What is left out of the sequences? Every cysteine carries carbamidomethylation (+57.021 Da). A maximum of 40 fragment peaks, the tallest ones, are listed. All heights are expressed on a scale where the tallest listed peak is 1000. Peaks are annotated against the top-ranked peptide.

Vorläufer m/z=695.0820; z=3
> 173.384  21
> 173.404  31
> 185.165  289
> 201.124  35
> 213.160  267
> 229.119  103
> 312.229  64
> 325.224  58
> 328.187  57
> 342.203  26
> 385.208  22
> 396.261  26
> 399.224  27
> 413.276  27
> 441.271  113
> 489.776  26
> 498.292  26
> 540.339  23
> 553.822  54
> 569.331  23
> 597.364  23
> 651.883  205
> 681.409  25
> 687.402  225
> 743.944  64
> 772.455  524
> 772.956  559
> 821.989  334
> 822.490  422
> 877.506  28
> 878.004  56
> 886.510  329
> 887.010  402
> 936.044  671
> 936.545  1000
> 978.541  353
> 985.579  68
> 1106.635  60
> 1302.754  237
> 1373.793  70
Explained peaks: y17^2+i (936.545), y17^2 (936.044), y14^2+i (772.956), y14^2 (772.455), y15^2+i (822.490), y16^2+i (887.010), y8 (978.541), y15^2 (821.989), y16^2 (886.510), a2 (185.165), b2 (213.160), y11 (1302.754), y12^2 (687.402), y11^2 (651.883), b4 (441.271), internal VE (229.119), y12 (1373.793), y18^2 (985.579), b3 (312.229), y13^2 (743.944), y9 (1106.635), internal PVK (325.224), internal VVE (328.187), y16-17^2 (878.004), y9^2 (553.822), internal VE-28 (201.124), y16-18^2 (877.506), a4 (413.276), internal EVGI (399.224), internal APVK (396.261), y8^2 (489.776), y5 (681.409), b5 (540.339), b6 (597.364), internal VEVG (385.208)
Candidate: LVVEVGIAPVKPAEFVIFR
Match confidence: confident
Intensity explained: 98% | Bond coverage: 11 of 18 | Neutral mass: 2082.224 Da | Order not shown by the fragments: P9-V10, P12-E14, F15-R19

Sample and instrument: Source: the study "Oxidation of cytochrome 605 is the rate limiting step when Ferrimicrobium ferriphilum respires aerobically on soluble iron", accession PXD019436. The material is from Ferrimicrobium acidiphilum DSM 19497. Sample conditions: run type: fraction series; strain: DSM 19497; material: cells; fraction: basic reverse phase fraction 05. Digestion protease: trypsin. Instrument: Orbitrap Fusion; fragmentation: HCD.